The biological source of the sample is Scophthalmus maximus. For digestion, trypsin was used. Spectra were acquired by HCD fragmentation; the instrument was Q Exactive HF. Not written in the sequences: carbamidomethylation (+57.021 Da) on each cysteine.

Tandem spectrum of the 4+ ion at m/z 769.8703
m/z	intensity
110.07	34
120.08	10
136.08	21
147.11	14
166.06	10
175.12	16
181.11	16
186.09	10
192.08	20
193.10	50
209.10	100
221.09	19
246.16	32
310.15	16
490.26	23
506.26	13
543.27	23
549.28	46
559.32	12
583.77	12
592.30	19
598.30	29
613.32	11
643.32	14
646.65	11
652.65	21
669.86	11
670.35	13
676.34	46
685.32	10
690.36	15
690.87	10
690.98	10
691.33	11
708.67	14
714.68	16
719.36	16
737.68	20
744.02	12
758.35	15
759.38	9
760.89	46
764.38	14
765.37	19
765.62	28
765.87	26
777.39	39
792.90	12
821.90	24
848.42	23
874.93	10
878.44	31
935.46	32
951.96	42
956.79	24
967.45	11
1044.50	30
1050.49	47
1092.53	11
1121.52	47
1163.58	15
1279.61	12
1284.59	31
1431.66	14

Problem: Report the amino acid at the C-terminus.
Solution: Arginine, i.e. R.

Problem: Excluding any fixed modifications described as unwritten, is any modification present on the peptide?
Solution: None to report.

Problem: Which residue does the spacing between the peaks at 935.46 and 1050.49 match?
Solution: The interval measures 115.03 and matches aspartate (D), residue mass 115.03.

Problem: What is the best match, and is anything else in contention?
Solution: AHTTGETVVRPVMHEFYADSATWTVDR
Chance of being right: 0.99
Other contenders: none close

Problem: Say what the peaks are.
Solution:
| m/z | ion |
|---|---|
| 175.12 | y1 |
| 490.26 | y4 |
| 676.34 | y5 |
| 777.39 | y6 |
| 848.42 | y7 |
| 935.46 | y8 |
| 1050.49 | y9 |
| 1121.52 | y10 |
| 1284.59 | y11 |
| 1431.66 | y12 |
| 956.79 | y25³⁺ |
| 209.10 | b2 |
| 310.15 | b3 |
| 690.36 | b13²⁺ |
| 506.26 | b14³⁺ |
| 549.28 | b15³⁺ |
| 598.30 | b16³⁺ |
| 652.65 | b17³⁺ |
| 714.68 | b19³⁺ |
| 759.38 | y6-H2O |
| 878.44 | b9-H2O |
| 181.11 | a2 |
| 765.37 | prec-H2O⁴⁺ |
| 765.62 | prec-NH3⁴⁺ |
| 110.07 | Imm-H |
| 120.08 | Imm-F |
| 136.08 | Imm-Y |
| 765.87 | prec-NH3⁴⁺ 13C |

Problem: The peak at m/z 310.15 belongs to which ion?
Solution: That peak, m/z 310.15, is b3: the first 3 residues (AHT), charge 1+.

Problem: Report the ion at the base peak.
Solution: m/z: 209.10 | Ion: b2 | Description: the first 2 residues (AH), charge 1+

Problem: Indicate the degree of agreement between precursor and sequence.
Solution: Since the calculated m/z is 769.8700, the error works out to +0.4 ppm.